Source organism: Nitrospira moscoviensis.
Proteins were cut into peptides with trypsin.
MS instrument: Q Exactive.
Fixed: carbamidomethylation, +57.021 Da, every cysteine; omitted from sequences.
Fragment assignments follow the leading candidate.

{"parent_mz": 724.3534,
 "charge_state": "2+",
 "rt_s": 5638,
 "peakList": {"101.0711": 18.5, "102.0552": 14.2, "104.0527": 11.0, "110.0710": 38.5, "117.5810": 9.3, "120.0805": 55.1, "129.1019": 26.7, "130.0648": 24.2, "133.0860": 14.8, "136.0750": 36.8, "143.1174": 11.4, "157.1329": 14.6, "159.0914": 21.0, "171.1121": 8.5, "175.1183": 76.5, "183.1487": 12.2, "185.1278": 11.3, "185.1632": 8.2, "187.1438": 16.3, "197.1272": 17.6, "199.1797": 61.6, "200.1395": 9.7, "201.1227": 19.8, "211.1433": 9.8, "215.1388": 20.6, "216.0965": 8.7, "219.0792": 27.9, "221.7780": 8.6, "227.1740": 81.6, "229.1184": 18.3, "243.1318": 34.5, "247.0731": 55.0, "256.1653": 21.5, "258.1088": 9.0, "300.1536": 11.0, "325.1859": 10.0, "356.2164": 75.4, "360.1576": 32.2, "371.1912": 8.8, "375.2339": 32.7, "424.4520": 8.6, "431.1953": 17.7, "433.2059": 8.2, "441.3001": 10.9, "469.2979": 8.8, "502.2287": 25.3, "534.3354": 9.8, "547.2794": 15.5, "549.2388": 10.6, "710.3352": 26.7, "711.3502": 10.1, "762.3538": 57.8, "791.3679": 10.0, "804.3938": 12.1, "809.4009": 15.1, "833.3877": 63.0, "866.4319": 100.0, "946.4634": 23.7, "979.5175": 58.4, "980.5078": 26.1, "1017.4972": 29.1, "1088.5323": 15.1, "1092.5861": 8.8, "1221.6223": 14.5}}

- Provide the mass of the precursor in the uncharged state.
  Computed: 1446.692 Da. Method: (m/z − 1.00728) × 2.

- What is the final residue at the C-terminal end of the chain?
  It is arginine (R).

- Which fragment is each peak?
  175.1183	y1 +R
549.2388	y4 +ENM
762.3538	y7 +GGV
833.3877	y8 +A
946.4634	y9 +I
1017.4972	y10 +A
1088.5323	y11 +A
247.0731	b2 +DM
360.1576	b3 +L
431.1953	b4 +A
502.2287	b5 +A
219.0792	a2
256.1653	int(LAA)
102.0552	Imm-E
104.0527	Imm-M

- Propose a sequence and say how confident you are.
  DMLAAIAGGVENMR (0.99)
Probably mixed in: LLEIIGVYGDSLR, charge 2, m/z 724.41; its peaks: b2 227.1740, b3 356.2164, y3 375.2339, b4 469.2979, y5 547.2794, y8 866.4319, y9 979.5175